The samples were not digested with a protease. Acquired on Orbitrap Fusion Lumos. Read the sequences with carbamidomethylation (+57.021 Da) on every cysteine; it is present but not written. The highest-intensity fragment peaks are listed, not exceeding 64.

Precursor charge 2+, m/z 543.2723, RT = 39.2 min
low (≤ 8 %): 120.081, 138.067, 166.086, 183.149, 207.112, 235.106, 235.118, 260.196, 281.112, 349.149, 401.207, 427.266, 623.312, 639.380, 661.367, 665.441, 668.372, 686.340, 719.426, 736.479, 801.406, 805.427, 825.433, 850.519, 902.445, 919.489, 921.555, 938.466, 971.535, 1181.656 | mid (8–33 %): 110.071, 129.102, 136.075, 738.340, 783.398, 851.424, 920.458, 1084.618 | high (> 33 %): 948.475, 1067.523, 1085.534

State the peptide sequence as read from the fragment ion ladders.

Precursor m/z 543.2723, charge 2+, neutral mass 1084.530 Da.

With water plus a proton (19.018) as the starting point, the y ladder from the C-terminus reads:
y1 166.086: +147.068 = F
y2 281.112: +115.026 = D
y? 623.312: +342.200 = tentatively R + W, order unknown
y? 738.340: +115.028 = D
y? 851.424: +113.084 = L/I
y? 948.475: +97.051 = P
Delta mass, final y ion to intact peptide (MH+): 137.06 = H

We read the b series from the N-terminus, starting from a proton (1.007):
b2 235.118: +234.111 = tentatively A + Y, or F + S, or H + P, order unknown
b? 805.427: +570.309 = an open gap
b? 920.458: +115.031 = D
From the last b ion to the whole peptide (MH+, less water): 147.07 = F

Result: HPLD<gap 342.200>DF, incomplete where a mass is shown. Each L may be isoleucine.

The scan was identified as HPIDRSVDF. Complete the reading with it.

342.200: RSV, 342.202 by calculation
Total: 1084.530 Da calculated, 1084.530 Da from the precursor.

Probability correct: 0.99
Ion assignments: y_8 at 948.475 | precursor at 1085.534 | Imm-H at 110.071 | b_8 at 920.458 | y_7 at 851.424 | y_6 at 738.340 | b_2 at 235.118 | b_8-H2O at 902.445 | y_5 at 623.312 | y_2 at 281.112 | y_1 at 166.086 | Imm-F at 120.081 | internal PIDRSV at 668.372 | b_7 at 805.427